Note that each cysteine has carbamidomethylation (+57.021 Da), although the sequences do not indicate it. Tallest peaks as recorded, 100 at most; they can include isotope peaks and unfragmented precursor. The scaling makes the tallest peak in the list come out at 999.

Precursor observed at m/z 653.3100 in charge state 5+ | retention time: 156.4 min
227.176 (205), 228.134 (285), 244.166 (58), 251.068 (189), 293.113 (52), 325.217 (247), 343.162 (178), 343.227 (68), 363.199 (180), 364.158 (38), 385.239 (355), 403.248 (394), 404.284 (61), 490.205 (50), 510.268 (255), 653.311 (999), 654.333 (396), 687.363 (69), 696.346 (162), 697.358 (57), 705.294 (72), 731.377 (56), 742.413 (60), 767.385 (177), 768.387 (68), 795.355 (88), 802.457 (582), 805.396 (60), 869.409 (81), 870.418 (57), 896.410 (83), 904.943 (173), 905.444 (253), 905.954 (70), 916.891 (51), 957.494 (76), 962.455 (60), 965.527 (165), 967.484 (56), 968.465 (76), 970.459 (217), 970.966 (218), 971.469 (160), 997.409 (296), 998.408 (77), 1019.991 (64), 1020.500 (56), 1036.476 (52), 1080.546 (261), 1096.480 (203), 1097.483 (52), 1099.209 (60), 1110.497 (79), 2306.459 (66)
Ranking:
* ILSDMRSQ(deam)YEVMAEQNRKDAEAWFTSR (0.55)
* ILSDMRSQYEVMAEQNRKDAEAWFTSR isolated at M+1 (0.35)
Observed mass: 3261.514 Da
Marked peaks under the best match:
653.311,precursor⁵⁺
510.268,y4
905.444,y15²⁺ isotope
970.966,y16²⁺ isotope
970.459,y16²⁺
227.176,b2
363.199,y3
767.385,y6
904.943,y15²⁺
696.346,y5
971.469,y16²⁺ 2nd isotope
905.954,y15²⁺ 2nd isotope
768.387,y6 isotope
1019.991,y17²⁺
1020.500,y17²⁺ isotope
490.205,int SDMR

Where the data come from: The sample was sourced from Homo sapiens. Conditions of this sample: material: colon mucosa biopsy (sigmoid); clinical group: ulcerative colitis (non-inflamed tissue); method: nanoLC C18, Q Exactive Plus, positive DDA, label-free. Digest: trypsin. The spectra were recorded with HCD fragmentation.